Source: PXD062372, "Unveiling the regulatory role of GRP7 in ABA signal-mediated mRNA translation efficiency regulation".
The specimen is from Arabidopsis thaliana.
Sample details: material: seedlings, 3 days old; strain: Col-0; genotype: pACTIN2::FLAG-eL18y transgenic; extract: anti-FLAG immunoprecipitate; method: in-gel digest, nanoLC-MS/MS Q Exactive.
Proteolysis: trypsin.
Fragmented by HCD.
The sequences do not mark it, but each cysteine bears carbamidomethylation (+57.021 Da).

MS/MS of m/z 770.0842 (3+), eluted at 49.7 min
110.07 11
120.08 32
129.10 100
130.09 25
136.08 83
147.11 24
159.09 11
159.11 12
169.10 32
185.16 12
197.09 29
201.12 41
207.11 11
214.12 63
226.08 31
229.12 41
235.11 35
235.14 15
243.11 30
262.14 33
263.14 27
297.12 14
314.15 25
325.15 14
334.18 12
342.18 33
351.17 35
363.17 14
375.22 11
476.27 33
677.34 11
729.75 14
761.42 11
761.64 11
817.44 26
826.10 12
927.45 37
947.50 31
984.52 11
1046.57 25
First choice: VNQAYVIGTSTKVDISGVTLDK
How sure: 90%
Error: -0.6 ppm
Explained intensity: 52%
Cleavages seen: 8 of 21
Identified fragments: y1 +K = 147.11, y2 +D = 262.14, y3 +L = 375.22, y4 +T = 476.27, y9 = 947.50, y10 +V = 1046.57, b2 +VN = 214.12, b3 +Q = 342.18, y1-H2O = 129.10, y1-NH3 = 130.09, b2-NH3 = 197.09, b3-NH3 = 325.15, internal NQA = 314.15, internal AYV = 334.18, internal QAY = 363.17, imm Y = 136.08